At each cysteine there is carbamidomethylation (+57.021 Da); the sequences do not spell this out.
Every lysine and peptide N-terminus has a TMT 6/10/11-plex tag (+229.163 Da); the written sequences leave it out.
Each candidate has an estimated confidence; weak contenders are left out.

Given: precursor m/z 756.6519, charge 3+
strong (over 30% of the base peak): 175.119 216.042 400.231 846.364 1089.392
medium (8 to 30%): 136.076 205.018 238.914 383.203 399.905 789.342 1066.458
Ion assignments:
136.076,immonium Y
175.119,y1
216.042,immonium Y(ph)
383.203,y3-NH3
400.231,y3
789.342,b5
846.364,b6
1066.458,y8
1089.392,b7
Suggested sequence: GEEEDGY(ph)IEDCYVPQR
Assignment confidence: 0.90
Other candidates: n/a
Modified residues: phosphorylation on Y7
Precursor error: +2.0 ppm
Share of listed intensity explained: 90%
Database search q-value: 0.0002
Residues whose order the peaks leave open: G1-D5, E9-V13, P14-Q15

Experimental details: Organism of origin: Homo sapiens. Sample conditions: material: epithelial cells; health: HER2-positive breast cancer; extract: phosphotyrosine immunoprecipitation and IMAC phosphopeptide enrichment. Digested with trypsin. Recorded with HCD fragmentation (instrument: Q Exactive).